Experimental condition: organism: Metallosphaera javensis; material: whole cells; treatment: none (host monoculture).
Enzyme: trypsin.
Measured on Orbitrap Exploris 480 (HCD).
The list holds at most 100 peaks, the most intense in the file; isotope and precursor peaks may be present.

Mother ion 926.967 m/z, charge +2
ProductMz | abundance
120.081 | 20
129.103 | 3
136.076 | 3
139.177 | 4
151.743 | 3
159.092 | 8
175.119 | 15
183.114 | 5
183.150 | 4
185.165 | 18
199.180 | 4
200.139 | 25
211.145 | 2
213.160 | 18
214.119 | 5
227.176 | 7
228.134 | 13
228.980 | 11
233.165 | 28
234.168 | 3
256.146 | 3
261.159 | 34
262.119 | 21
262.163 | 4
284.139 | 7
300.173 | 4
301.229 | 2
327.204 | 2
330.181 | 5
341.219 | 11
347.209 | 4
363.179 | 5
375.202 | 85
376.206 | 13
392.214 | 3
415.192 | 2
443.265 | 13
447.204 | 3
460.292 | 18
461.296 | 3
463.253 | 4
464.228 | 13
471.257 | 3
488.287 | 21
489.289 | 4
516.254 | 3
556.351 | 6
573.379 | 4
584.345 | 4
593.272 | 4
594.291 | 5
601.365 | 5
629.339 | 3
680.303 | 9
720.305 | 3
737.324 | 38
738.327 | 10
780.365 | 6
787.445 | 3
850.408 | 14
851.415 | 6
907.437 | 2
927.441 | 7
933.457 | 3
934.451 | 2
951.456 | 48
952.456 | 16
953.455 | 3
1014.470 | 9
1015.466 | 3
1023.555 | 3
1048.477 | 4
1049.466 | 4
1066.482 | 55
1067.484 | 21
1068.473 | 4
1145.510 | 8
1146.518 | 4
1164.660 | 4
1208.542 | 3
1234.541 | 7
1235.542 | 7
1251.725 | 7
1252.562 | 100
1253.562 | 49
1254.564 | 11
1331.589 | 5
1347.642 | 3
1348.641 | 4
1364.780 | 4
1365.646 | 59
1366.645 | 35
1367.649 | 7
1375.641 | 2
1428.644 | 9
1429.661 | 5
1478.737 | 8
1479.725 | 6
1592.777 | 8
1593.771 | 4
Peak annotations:
| m/z | ion |
|---|---|
| 175.12 | y1 |
| 363.18 | y3 |
| 464.23 | y4 |
| 593.27 | y5 |
| 680.30 | y6 |
| 737.32 | y7 |
| 850.41 | y8 |
| 951.46 | y9 |
| 1066.48 | y10 |
| 1252.56 | y11 |
| 1365.65 | y12 |
| 1478.74 | y13 |
| 1592.78 | y14 |
| 261.16 | b2 |
| 375.20 | b3 |
| 488.29 | b4 |
| 601.37 | b5 |
| 787.45 | b6 |
| 447.20 | y4-17 |
| 720.31 | y7-17 |
| 1048.48 | y10-18 |
| 1234.54 | y11-18 |
| 1347.64 | y12-18 |
| 471.26 | b4-17 |
| 584.35 | b5-17 |
| 233.17 | a2 |
| 347.21 | a3 |
| 460.29 | a4 |
| 573.38 | a5 |
| 199.18 | internal IL-28 |
| 200.14 | internal NI-28 |
| 227.18 | internal IL |
| 228.13 | internal NI |
| 262.12 | internal FN |
| 300.17 | internal LW |
| 341.22 | internal NIL |
| 120.08 | immonium F |
| 159.09 | immonium W |
| 234.17 | a2 iso1 |
| 262.16 | b2 iso1 |
| 376.21 | b3 iso1 |
| 461.30 | a4 iso1 |
| 489.29 | b4 iso1 |
| 738.33 | y7 iso1 |
| 851.42 | y8 iso1 |
| 952.46 | y9 iso1 |
| 953.46 | y9 iso2 |
| 1067.48 | y10 iso1 |
| 1235.54 | y11-18 iso1 |
| 1253.56 | y11 iso1 |
| 1254.56 | y11 iso2 |
| 1348.64 | y12-18 iso1 |
| 1366.65 | y12 iso1 |
| 1367.65 | y12 iso2 |
| 1593.77 | y14 iso1 |
Matches:
#1 LFNILWDTIGSETGMR, 99%
PTMs: none; Molecular formula: C83H129N21O25S; Share of listed intensity explained: 80%; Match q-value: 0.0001; Stretches of unproven order: L1-F2, G14-M15